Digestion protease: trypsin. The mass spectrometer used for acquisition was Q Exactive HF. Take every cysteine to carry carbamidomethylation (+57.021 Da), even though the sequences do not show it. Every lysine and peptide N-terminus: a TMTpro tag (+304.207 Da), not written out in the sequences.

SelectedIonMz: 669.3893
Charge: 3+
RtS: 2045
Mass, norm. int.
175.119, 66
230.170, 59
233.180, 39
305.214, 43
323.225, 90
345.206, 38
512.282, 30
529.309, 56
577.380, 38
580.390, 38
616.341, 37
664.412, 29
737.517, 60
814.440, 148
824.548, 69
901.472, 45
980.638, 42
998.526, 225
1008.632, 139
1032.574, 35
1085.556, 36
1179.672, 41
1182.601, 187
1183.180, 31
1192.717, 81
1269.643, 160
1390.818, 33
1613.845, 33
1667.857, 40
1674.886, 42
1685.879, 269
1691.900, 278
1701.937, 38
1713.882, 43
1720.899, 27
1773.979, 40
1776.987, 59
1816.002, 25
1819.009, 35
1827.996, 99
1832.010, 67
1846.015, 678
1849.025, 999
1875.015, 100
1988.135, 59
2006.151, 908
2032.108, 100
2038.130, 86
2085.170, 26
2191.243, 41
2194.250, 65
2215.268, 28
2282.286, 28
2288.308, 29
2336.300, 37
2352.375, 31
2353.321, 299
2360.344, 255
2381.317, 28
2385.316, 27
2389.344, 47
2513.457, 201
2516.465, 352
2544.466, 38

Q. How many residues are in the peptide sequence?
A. The peptide is 14 residues long.

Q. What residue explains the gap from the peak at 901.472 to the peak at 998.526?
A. A residue mass of 97.053, that of proline (P), matches the observed gap of 97.054.

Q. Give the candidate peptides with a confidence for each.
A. KSPSPSPTSPGSLR
Est. probability: 99%

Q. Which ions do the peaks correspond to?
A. y1 = 175.119, y5 = 529.309, y6 = 616.341, y8 = 814.440, y9 = 901.472, y10 = 998.526, y11 = 1085.556, y12 = 1182.601, y13 = 1269.643, b1 = 737.517, b2 = 824.548, b4 = 1008.632, b6 = 1192.717, b8 = 1390.818, y5-NH3 = 512.282, b12-NH3 = 1701.937, a4 = 980.638, parent = 2006.151, cleaved tag = 305.214

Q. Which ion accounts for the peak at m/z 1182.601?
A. The peak at m/z 1182.601 comes from y12, that is, the last 12 residues (PSPSPTSPGSLR), charge 1+.

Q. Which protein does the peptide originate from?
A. Serine/threonine-protein kinase DCLK1 (Dclk1, O08875), residues 22 to 35.

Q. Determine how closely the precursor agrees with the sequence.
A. Calculated m/z 669.3891 implies an error of +0.4 ppm.

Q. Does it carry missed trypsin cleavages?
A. Number missed: 1, directly after K1.